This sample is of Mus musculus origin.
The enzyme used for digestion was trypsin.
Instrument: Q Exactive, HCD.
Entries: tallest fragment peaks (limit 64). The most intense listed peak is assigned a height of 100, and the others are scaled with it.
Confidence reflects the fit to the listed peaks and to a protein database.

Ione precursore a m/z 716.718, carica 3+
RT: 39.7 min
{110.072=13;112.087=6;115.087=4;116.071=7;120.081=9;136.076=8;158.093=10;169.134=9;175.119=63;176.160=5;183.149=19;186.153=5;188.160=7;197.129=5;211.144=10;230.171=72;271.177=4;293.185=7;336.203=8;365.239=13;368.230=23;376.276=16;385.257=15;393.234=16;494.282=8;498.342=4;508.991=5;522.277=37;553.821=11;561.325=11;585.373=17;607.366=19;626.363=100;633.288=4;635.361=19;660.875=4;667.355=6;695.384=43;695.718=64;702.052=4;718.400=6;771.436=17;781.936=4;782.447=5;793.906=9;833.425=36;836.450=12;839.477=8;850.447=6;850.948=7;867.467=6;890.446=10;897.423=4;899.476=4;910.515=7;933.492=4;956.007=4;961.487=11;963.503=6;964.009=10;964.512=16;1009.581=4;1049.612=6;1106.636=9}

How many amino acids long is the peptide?
17 residues.

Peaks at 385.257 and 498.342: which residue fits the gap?
The match is leucine or isoleucine (L/I): gap 113.085, residue mass 113.084.

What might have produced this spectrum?
1. (tmt)-YEIM(ox)DGAPVRGESIPIR [confident]

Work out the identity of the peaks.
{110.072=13 [unknown];112.087=6 [Imm-R-NH3];115.087=4 [unknown];116.071=7 [unknown];120.081=9 [unknown];136.076=8 [Imm-Y];158.093=10 [y1-NH3+];169.134=9 [internal-PV-CO];175.119=63 [y1+];176.160=5 [unknown];183.149=19 [internal-IP-CO];186.153=5 [unknown];188.160=7 [unknown];197.129=5 [internal-PV];211.144=10 [internal-IP];230.171=72 [cleaved tag];271.177=4 [y2-NH3+];293.185=7 [unknown];336.203=8 [unknown];365.239=13 [a1+];368.230=23 [y3-NH3+];376.276=16 [unknown];385.257=15 [y3+];393.234=16 [b1+];494.282=8 [a2+];498.342=4 [y4+];508.991=5 [unknown];522.277=37 [b2+];553.821=11 [y10-NH3++];561.325=11 [unknown];585.373=17 [y5+];607.366=19 [a3+];626.363=100 [y12++];633.288=4 [unknown];635.361=19 [b3+];660.875=4 [unknown];667.355=6 [unknown];695.384=43 [parent-CH4SO+++];695.718=64 [parent-CH4SO+++ iso1];702.052=4 [unknown];718.400=6 [b4-CH4SO+];771.436=17 [y7+];781.936=4 [unknown];782.447=5 [unknown];793.906=9 [unknown];833.425=36 [b5-CH4SO+];836.450=12 [unknown];839.477=8 [unknown];850.447=6 [unknown];850.948=7 [unknown];867.467=6 [unknown];890.446=10 [b6-CH4SO+];897.423=4 [b5+];899.476=4 [unknown];910.515=7 [y8-NH3+];933.492=4 [unknown];956.007=4 [unknown];961.487=11 [b7-CH4SO+];963.503=6 [unknown];964.009=10 [unknown];964.512=16 [unknown];1009.581=4 [y9-NH3+];1049.612=6 [unknown];1106.636=9 [y10-NH3+]}

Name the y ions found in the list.
y1, y3, y4, y5, y7 and y12.

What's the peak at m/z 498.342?
m/z 498.342: y4+, the last 4 residues (IPIR), charge 1+.

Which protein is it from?
Vacuolar protein sorting-associated protein 26B (Vps26b, Q8C0E2), residues 231 to 247.